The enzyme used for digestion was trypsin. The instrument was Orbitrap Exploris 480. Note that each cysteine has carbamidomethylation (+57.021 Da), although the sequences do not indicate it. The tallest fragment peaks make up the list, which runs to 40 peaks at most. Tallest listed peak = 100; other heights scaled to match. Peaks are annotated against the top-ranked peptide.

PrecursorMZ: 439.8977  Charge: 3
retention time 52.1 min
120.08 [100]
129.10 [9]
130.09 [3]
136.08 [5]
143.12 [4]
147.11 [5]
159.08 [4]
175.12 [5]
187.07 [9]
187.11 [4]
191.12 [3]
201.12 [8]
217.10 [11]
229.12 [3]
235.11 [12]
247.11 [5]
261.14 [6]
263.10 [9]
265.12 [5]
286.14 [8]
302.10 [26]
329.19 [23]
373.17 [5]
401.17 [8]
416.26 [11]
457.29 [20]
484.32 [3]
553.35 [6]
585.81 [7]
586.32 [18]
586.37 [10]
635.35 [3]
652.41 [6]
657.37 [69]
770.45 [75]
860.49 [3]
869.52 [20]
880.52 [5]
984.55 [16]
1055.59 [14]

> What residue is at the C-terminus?
The residue is arginine (R).

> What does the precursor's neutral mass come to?
From (m/z − 1.00728) × 3 we get 1316.671 Da.

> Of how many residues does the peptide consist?
12 amino acid residues.

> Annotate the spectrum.
175.12 = y1 +R; 329.19 = y3 +PG; 457.29 = y4 +K; 657.37 = y6 +AE; 770.45 = y7 +L; 869.52 = y8 +V; 984.55 = y9 +D; 1055.59 = y10 +A; 585.81 = y11++ +D; 263.10 = b2 +FD; 235.11 = a2; 159.08 = int(DA-CO); 187.07 = int(DA); 286.14 = int(ADV); 302.10 = int(DAD); 401.17 = int(DADV); 120.08 = imm F

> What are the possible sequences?
FDADVLAEKPGR
Assignment confidence: 99%
Could also be: none

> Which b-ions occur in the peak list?
b2.

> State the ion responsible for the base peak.
The peak at m/z 120.08 belongs to imm F, i.e. the immonium ion of phenylalanine.

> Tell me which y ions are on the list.
y1, y3, y4, y6, y7, y8, y9, y10 and y11.